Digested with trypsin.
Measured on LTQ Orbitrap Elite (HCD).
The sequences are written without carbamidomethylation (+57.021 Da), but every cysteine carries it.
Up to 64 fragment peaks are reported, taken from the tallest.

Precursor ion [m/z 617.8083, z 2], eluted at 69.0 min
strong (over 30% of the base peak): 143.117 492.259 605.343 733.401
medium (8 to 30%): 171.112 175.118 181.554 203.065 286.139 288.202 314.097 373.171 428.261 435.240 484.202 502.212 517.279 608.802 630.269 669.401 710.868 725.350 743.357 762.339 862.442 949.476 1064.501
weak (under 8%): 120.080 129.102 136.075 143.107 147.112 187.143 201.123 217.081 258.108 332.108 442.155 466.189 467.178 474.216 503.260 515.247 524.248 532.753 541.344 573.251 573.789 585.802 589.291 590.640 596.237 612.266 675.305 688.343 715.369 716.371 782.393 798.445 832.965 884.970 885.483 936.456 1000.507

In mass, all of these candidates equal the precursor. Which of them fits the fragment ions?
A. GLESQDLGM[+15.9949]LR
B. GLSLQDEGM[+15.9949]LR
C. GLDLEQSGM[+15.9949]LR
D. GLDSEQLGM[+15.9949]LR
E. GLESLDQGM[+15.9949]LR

Candidate D, GLDSEQLGM[+15.9949]LR. b and y ions matched to peaks: 12 for A, 9 for B, 11 for C, 17 for D and 9 for E.

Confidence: 99%
Interpreted peaks:
- a2, 143.12
- b2, 171.11
- y1, 175.12
- int. DS, 203.07
- int. SE, 217.08
- int. EQ, 258.11
- b3, 286.14
- y2, 288.20
- int. DSE-H2O, 314.10
- int. DSE, 332.11
- b4, 373.17
- y4-CH4SO, 428.26
- y3, 435.24
- a5, 474.22
- b5-H2O, 484.20
- y4, 492.26
- b5, 502.21
- y9++, 532.75
- y5-CH4SO, 541.34
- y10++, 589.29
- y5, 605.34
- precursor-H2O++, 608.80
- b6-H2O, 612.27
- b6, 630.27
- y6-CH4SO, 669.40
- y6-NH3, 716.37
- b7-H2O, 725.35
- y6, 733.40
- b7, 743.36
- y7-CH4SO, 798.45
- y7, 862.44
- y8, 949.48
- y9-CH4SO, 1000.51
- y9, 1064.50